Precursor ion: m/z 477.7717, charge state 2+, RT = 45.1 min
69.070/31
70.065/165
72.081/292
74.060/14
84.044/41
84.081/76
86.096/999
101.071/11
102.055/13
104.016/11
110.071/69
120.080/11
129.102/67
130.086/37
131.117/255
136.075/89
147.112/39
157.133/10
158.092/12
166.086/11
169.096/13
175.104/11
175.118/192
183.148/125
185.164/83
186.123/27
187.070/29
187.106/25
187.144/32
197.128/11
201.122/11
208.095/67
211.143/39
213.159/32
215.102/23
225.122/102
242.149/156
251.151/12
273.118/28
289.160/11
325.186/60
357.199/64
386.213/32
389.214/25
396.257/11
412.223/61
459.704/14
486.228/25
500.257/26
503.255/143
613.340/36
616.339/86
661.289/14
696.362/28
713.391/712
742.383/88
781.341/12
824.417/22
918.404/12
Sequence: IQPINVDR, probability 0.99
Explained intensity: 72%
Bonds covered: 5 of 7
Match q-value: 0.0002
From protein: Glycine cleavage system P protein (MEDL_18607, A0A8S3R8L1)
Position in protein: 648-655
Explained peaks: 175.118 y(1) +R, 389.214 y(3) +VD, 503.255 y(4) +N, 616.339 y(5) +I, 713.391 y(6) +P, 357.199 y(6)++, 242.149 b(2) +IQ, 158.092 y(1)-NH3, 273.118 y(2)-NH3, 486.228 y(4)-NH3, 696.362 y(6)-NH3, 824.417 y(7)-NH3, 412.223 y(7)-H2O++, 225.122 b(2)-NH3, 183.148 internal-PI-CO, 187.106 internal-VD-CO, 211.143 internal-PI, 215.102 internal-VD, 325.186 internal-PIN, 70.065 imm(P), 72.081 imm(V), 84.044 imm(Q-NH3), 86.096 imm(L/I), 101.071 imm(Q)

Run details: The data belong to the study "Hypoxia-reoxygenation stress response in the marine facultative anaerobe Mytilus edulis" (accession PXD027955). Source species: Mytilus edulis. Protease: trypsin. Analysis was carried out on Q Exactive.